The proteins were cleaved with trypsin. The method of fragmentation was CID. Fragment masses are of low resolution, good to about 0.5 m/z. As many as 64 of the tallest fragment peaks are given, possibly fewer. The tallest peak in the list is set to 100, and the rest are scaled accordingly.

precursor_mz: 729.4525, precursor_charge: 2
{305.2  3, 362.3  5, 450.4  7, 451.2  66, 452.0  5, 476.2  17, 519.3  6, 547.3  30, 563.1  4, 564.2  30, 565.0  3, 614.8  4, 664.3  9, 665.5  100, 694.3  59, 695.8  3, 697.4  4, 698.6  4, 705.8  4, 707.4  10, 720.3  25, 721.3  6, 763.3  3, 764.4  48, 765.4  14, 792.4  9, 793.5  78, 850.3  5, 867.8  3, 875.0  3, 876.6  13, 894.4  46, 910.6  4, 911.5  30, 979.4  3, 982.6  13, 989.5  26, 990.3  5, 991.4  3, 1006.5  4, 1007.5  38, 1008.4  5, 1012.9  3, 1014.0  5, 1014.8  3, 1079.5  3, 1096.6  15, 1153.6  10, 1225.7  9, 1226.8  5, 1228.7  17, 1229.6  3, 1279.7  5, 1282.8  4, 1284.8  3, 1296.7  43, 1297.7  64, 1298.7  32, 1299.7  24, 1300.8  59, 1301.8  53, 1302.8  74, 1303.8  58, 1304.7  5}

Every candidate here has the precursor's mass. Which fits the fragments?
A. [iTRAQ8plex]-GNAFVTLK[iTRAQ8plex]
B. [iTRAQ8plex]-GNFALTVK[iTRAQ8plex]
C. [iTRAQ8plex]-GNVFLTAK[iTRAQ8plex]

Final answer: A, [iTRAQ8plex]-GNAFVTLK[iTRAQ8plex]. How many b and y ions match? 14 for A, 8 for B and 6 for C.

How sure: 99%
Fragment ions: b1 at 362.3; y1 at 451.2; b2 at 476.2; a3 at 519.3; b3 or y2-NH3 at 547.3; y2 at 564.2; y2 isotope at 565.0; y3 at 665.5; b4 at 694.3; precursor-H2O++ at 720.3; y4 at 764.4; y4 isotope at 765.4; b5 at 793.5; b6 at 894.4; y5 at 911.5; y6 at 982.6; b7-H2O at 989.5; b7-H2O isotope at 990.3; b7 at 1007.5; b7 isotope at 1008.4; y7-NH3 at 1079.5; y7 at 1096.6